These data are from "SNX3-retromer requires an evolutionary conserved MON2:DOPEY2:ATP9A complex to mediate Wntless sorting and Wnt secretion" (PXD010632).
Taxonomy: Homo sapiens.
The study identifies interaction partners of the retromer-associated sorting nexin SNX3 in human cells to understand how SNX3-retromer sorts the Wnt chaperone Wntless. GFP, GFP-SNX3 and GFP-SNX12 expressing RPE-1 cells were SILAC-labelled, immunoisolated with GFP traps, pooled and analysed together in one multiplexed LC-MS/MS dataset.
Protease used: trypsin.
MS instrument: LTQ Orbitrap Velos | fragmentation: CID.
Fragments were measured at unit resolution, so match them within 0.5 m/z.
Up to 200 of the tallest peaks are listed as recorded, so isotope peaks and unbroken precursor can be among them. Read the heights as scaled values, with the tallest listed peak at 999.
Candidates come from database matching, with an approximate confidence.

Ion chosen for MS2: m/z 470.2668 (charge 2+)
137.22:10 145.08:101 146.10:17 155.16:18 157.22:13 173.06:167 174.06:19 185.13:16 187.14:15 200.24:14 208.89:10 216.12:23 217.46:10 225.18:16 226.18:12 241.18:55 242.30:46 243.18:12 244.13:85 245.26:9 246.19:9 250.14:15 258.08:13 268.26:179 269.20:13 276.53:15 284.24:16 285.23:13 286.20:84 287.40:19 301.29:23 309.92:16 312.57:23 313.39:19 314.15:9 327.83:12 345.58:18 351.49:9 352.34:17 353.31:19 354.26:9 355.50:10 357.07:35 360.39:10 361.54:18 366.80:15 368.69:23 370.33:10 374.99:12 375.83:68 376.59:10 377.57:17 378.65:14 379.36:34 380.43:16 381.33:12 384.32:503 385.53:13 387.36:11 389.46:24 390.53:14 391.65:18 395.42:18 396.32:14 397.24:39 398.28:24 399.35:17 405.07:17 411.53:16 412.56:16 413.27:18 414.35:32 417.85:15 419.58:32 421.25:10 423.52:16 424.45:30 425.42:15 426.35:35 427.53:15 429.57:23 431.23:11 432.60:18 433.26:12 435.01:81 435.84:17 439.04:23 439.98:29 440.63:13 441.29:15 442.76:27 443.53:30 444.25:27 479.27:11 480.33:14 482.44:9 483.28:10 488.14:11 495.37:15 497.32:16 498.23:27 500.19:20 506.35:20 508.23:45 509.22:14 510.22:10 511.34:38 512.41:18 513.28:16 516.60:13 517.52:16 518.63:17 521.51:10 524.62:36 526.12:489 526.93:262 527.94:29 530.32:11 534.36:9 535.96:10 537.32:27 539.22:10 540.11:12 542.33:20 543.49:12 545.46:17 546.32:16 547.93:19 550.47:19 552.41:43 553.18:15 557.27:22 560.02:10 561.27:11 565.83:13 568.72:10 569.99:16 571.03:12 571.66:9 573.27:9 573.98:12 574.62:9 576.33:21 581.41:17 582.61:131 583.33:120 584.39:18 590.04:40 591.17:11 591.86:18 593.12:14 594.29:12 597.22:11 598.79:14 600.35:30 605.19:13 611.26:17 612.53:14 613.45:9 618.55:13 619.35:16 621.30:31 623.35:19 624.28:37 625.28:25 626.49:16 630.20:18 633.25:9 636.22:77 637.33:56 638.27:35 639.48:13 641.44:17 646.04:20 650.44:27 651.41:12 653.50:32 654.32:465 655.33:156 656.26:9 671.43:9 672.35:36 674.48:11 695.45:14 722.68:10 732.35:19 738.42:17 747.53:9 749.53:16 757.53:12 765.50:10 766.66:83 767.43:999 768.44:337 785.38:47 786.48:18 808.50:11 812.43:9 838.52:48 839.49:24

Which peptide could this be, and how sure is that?
TALQEEIK(+8.01)
Est. probability: 0.99

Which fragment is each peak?
a2 145.08 | b2 173.06 | y2 268.26 | b3 286.20 | y6^2+ 384.32 | b4 414.35 | y4-H2O 508.23 | y4-H2O iso1 509.22 | y4 526.12 | y5 654.32 | b6 672.35 | y6 767.43 | y6 iso1 768.44 | b7 785.38 | b7 iso1 786.48 | y7 838.52 | y7 iso1 839.49

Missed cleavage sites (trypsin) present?
There are none.

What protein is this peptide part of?
Ras GTPase-activating-like protein IQGAP1 (IQGAP1, P46940), residues 1028 to 1035; number of other genes with the same peptide: 1.

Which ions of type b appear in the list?
b2, b3, b4, b6 and b7.